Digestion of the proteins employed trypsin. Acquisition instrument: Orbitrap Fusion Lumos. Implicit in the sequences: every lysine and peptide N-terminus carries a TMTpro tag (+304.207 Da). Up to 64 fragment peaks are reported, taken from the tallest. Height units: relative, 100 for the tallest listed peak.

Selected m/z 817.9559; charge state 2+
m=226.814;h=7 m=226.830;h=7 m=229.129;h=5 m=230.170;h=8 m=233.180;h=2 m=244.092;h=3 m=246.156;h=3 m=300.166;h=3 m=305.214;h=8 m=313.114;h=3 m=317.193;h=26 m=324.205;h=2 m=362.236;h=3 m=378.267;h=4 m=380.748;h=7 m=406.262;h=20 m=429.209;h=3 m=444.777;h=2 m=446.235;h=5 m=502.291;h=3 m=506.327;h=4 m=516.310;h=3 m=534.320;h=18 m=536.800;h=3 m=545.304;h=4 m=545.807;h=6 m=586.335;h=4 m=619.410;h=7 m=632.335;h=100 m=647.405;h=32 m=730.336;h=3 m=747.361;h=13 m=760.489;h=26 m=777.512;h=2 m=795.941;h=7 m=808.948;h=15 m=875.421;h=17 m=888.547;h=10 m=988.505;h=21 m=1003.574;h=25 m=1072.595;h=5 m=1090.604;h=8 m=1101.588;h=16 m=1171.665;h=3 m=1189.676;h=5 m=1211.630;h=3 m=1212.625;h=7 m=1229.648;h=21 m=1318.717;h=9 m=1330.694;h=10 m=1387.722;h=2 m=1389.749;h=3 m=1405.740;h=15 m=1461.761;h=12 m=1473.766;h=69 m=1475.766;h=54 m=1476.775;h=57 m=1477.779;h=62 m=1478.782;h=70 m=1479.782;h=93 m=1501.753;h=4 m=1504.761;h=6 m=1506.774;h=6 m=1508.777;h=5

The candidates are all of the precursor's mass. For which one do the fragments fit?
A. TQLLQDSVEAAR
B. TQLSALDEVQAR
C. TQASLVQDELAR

TQLLQDSVEAAR, choice A.

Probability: 0.99
Ions assigned: 229.129 (y2-NH3); 244.092 (int. QD); 246.156 (y2); 300.166 (y3-NH3); 305.214 (tag ion); 317.193 (y3); 378.267 (a1); 406.262 (b1); 429.209 (y4-NH3); 446.235 (y4); 506.327 (a2); 516.310 (b2-H2O); 534.320 (b2); 545.304 (y5); 619.410 (a3); 632.335 (y6); 647.405 (b3); 730.336 (y7-NH3); 747.361 (y7); 760.489 (b4); 808.948 (parent-H2O²⁺); 875.421 (y8); 888.547 (b5); 988.505 (y9); 1003.574 (b6); 1072.595 (b7-H2O); 1090.604 (b7); 1101.588 (y10); 1171.665 (b8-H2O); 1189.676 (b8); 1211.630 (y11-H2O); 1212.625 (y11-NH3); 1229.648 (y11); 1318.717 (b9); 1389.749 (b10)